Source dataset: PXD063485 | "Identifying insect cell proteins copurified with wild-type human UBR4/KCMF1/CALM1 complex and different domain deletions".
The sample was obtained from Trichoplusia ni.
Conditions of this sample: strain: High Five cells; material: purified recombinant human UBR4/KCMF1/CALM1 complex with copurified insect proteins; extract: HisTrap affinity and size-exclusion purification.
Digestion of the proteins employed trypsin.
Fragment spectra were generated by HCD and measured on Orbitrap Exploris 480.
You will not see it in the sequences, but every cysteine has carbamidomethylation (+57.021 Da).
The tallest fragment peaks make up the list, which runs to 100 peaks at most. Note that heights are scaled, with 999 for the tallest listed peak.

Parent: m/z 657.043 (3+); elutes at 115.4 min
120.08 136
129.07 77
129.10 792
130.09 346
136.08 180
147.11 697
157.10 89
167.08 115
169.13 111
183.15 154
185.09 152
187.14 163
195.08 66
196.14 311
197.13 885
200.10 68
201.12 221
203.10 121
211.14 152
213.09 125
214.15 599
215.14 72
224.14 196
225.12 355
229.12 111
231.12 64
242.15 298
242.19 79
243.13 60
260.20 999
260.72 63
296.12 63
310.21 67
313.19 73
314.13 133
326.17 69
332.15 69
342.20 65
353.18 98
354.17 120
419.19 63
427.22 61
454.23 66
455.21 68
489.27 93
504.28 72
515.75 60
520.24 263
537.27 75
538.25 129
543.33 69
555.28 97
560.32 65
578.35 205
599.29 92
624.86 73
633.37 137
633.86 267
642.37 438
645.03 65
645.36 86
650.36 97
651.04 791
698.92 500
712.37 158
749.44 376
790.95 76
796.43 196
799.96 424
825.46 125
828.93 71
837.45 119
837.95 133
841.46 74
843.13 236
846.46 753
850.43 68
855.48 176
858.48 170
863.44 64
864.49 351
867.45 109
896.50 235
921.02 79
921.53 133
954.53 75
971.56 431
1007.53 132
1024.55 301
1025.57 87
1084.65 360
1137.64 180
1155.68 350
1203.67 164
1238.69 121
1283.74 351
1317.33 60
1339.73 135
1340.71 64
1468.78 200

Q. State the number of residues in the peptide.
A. 17 amino acid residues.

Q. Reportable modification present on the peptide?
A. No, nothing to report.

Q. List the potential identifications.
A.
* QLETTIQAILNRVNDLK [near certain]

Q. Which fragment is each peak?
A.
129.10,y(1)-18
130.09,y(1)-17
147.11,y(1)
185.09,int(TT-18)
187.14,int(TI-28)
197.13,int(TI-18)
200.10,int(QA)
201.12,int(DL-28)
203.10,int(TT)
214.15,a(2)
215.14,int(TI)
224.14,b(2)-18
225.12,b(2)-17
229.12,int(DL)
242.15,b(2)
242.19,y(2)-18
243.13,int(LE)
260.20,y(2)
313.19,int(IQA)
314.13,int(ETT-18)
332.15,int(ETT)
353.18,b(3)-18
354.17,b(3)-17
454.23,b(4)-18
455.21,b(4)-17
489.27,y(4)
555.28,b(5)-18
578.35,y(10)^2
633.37,y(11)-18^2
633.86,y(11)-17^2
642.37,y(11)^2
651.04,parent-18^3
698.92,y(12)^2
749.44,y(13)^2
796.43,b(7)-18
799.96,y(14)^2
846.46,b(15)-18^2
855.48,y(15)-18^2
858.48,y(7)
864.49,y(15)^2
867.45,b(8)-18
921.02,y(16)^2
921.53,y(16)^2 isotope
954.53,y(8)-17
971.56,y(8)
1084.65,y(9)
1155.68,y(10)
1283.74,y(11)

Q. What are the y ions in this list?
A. y1, y2, y4, y7, y8, y9, y10, y11, y12, y13, y14, y15 and y16.

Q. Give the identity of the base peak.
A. m/z 260.20 represents y(2), namely the last 2 residues (LK), charge 1+.